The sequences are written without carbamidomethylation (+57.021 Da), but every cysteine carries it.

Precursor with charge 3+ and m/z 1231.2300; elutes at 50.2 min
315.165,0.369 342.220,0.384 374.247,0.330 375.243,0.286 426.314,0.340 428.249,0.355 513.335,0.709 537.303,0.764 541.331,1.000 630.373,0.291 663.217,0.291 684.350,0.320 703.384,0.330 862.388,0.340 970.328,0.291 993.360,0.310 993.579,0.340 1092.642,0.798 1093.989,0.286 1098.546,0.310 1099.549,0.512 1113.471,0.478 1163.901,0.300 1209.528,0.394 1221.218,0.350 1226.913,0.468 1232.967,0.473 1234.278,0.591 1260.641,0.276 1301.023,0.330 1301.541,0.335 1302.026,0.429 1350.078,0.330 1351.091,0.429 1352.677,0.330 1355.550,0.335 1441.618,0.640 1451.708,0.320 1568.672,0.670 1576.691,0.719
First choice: LLNLSPQNLVDCVSENDGCGGGYMTNAFQYVQK [possible, 60%]
Explained peaks: 541.33 is b5, 1092.64 is b10, 537.30 is y4, 1113.47 is y20^2+, 315.17 is int(NLS), 428.25 is int(LNLS), 862.39 is y15^2+, 993.58 is b9, 1350.08 is y24^2+, 1098.55 is y9

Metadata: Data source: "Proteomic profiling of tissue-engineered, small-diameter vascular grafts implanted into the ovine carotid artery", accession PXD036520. Sample organism: Ovis aries. The sample was digested using trypsin. Tandem mass spectra were obtained on timsTOF Pro.